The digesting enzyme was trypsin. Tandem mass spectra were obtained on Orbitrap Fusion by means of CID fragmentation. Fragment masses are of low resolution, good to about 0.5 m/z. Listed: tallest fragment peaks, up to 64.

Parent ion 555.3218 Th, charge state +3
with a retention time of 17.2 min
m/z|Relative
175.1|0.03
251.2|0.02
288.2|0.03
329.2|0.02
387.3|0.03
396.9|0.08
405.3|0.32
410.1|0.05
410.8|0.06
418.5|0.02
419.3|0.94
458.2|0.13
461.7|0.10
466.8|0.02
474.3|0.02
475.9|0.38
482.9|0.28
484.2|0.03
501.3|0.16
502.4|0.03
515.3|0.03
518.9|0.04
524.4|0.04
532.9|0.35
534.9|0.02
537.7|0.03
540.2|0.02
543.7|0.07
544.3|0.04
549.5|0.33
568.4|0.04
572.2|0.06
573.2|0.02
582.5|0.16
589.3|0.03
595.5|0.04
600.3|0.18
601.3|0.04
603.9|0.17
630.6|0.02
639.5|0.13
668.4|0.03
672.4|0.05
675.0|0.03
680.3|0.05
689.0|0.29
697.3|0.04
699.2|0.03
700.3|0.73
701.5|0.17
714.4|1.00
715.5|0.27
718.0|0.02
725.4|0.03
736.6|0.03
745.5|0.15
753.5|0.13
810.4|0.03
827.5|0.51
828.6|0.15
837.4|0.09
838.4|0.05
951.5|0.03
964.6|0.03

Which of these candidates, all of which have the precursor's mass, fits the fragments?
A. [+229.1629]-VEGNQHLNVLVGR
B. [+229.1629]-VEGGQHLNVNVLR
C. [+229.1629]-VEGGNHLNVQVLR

Option B: [+229.1629]-VEGGQHLNVNVLR. b and y ions matched in the spectrum: 8 for A, 25 for B and 12 for C.

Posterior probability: 99%
Assignments: 175.1 y1; 288.2 y2; 387.3 y3; 501.3 y4; 251.2 y4++; 600.3 y5; 714.4 y6; 827.5 y7; 964.6 y8; 482.9 y8++; 603.9 y11++; 668.4 y12++; 329.2 b1; 458.2 b2; 515.3 b3; 572.2 b4; 700.3 b5; 837.4 b6; 419.3 b6++; 475.9 b7++; 532.9 b8++; 582.5 b9++; 639.5 b10++; 689.0 b11++; 745.5 b12++; 484.2 y4-NH3; 697.3 y6-NH3; 810.4 y7-NH3; 544.3 a4; 672.4 a5; 549.5 prec-H2O+++; 502.4 y4 iso1; 573.2 b4 iso1; 601.3 y5 iso1; 701.5 b5 iso1; 715.5 y6 iso1; 828.6 y7 iso1; 838.4 b6 iso1